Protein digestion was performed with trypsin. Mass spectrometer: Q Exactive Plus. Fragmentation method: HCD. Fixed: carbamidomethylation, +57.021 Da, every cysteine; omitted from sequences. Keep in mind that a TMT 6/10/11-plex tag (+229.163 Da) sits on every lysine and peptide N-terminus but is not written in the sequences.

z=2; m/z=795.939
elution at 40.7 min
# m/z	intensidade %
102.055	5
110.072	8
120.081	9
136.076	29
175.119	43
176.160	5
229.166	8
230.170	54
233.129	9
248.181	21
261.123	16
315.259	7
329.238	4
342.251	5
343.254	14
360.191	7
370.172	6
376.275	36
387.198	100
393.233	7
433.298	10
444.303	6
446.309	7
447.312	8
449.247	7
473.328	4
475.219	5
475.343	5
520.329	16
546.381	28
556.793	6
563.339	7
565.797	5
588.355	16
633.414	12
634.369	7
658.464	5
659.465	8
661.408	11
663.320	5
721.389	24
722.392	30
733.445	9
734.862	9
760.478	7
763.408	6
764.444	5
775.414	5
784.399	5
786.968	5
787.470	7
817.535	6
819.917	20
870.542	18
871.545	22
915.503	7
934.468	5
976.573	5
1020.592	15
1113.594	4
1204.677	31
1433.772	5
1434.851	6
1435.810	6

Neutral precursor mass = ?
1589.863 Da. Working: subtract the proton mass 1.00728 from the m/z, then multiply by 2.

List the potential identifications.
- YGLAVSGVIDPDR	99%

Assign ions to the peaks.
Y immonium 136.076 | y1 175.119 | cleaved tag 230.170 | y3-NH3 370.172 | y3 387.198 | b1 393.233 | b3 563.339 | b5 733.445 | b8 976.573 | b10 1204.677

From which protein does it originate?
Selenide, water dikinase (selD, A0A6P1ZGE6), residues 149 to 161.